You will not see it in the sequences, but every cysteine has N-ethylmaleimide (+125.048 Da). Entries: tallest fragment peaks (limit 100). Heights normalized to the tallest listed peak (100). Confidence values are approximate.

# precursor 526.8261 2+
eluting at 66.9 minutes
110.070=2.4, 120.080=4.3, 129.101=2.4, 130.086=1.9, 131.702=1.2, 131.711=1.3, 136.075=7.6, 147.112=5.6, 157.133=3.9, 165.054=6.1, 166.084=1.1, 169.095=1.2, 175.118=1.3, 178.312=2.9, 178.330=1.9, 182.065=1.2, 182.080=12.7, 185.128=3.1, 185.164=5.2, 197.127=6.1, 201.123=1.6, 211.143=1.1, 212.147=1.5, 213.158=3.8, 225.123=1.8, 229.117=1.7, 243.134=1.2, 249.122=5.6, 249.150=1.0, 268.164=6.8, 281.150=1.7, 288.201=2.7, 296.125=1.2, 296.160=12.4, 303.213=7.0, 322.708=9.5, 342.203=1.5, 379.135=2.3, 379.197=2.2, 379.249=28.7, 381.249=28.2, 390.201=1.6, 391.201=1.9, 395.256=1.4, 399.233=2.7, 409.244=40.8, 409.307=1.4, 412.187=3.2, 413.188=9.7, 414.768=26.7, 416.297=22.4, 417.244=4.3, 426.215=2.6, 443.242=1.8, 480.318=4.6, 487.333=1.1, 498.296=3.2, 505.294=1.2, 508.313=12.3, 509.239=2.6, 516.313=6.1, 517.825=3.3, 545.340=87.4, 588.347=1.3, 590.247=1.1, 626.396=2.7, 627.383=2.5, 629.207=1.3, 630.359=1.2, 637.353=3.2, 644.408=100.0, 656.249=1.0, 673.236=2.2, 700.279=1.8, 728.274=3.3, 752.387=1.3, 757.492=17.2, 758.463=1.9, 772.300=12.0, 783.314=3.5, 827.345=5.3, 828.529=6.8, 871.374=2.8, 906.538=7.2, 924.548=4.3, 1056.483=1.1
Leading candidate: (pyro)-QLALVELRK - confident
PTMs: cyclisation to pyroglutamate on the N-terminus
Molecular formula: C48H85N13O13
Error: -1.3 ppm
Explained intensity: 76%
Bond coverage: 7 of 8
Interpreted peaks: y1-H2O = 129.10 | y1-NH3 = 130.09 | y1 = 147.11 | internal-LA-CO = 157.13 | internal-LA = 185.13 | internal-LV-CO = 185.16 | a2 = 197.13 | internal-VE-CO = 201.12 | internal-LV = 213.16 | b2 = 225.12 | internal-VE = 229.12 | internal-EL = 243.13 | a3 = 268.16 | b3 = 296.16 | y2 = 303.21 | y5++ = 322.71 | internal-LVE = 342.20 | y6++ = 379.25 | a4 = 381.25 | internal-ELR = 399.23 | b4 = 409.24 | y7++ = 414.77 | y3 = 416.30 | a5 = 480.32 | b5 = 508.31 | precursor-H2O++ = 517.83 | y4 = 545.34 | y5-H2O = 626.40 | y5-NH3 = 627.38 | b6 = 637.35 | y5 = 644.41 | y6 = 757.49 | y7 = 828.53 | b8 = 906.54

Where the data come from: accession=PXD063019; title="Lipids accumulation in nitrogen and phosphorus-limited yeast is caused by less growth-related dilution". The study's record names Yarrowia lipolytica and Rhodotorula toruloides. Recorded for this sample: strain: IFO0880; material: cells; method: label-free data-dependent acquisition, Orbitrap Fusion Lumos. Protease: trypsin. Fragmentation = HCD.